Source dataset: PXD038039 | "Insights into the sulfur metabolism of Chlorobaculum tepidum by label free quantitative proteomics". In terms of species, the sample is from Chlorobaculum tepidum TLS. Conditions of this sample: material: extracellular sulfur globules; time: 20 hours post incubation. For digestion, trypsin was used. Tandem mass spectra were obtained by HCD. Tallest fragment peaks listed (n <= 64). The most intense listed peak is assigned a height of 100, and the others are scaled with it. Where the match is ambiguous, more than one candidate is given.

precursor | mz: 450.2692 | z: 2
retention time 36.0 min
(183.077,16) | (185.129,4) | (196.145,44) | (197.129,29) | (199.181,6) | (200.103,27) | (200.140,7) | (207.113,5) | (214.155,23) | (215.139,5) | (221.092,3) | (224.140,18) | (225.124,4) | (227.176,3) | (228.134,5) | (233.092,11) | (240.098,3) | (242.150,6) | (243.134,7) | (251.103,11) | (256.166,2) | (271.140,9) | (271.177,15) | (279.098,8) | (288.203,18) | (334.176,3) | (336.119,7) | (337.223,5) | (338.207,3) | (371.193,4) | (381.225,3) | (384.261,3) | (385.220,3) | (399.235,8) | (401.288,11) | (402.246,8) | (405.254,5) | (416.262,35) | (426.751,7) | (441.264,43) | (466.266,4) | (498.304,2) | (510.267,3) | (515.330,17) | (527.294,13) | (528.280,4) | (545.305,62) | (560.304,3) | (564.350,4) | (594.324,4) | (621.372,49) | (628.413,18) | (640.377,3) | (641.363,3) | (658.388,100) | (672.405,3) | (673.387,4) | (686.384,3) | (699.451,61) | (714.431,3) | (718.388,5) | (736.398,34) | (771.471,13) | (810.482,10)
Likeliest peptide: QLLEQLR - confident, 99%
Chemical formula: C39H70N12O12; Share of listed intensity explained: 47%; Bonds covered: 5 of 6; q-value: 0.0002; Stretches of unproven order: L6-R7
Annotation: y2 288.203, y3 416.262, y4 545.305, y5 658.388, y6 771.471, b2 242.150, y2-NH3 271.177, y3-NH3 399.235, y4-H2O 527.294, y4-NH3 528.280, y5-H2O 640.377, y5-NH3 641.363, b2-H2O 224.140, b2-NH3 225.124, b3-H2O 337.223, b3-NH3 338.207, b4-H2O 466.266, b5-H2O 594.324, a2 214.155, precursor-H2O^2 441.264, internal-LL-CO 199.181, internal-LE-CO 215.139, internal-LL 227.176, internal-LE 243.134, internal-LEQ 371.193
Another precursor seems to contribute: YDGYLLR, 2+, precursor 450.23. Ions: b2 279.098, b3 336.119, y3 401.288, y4 564.350, y5 621.372, y6 736.398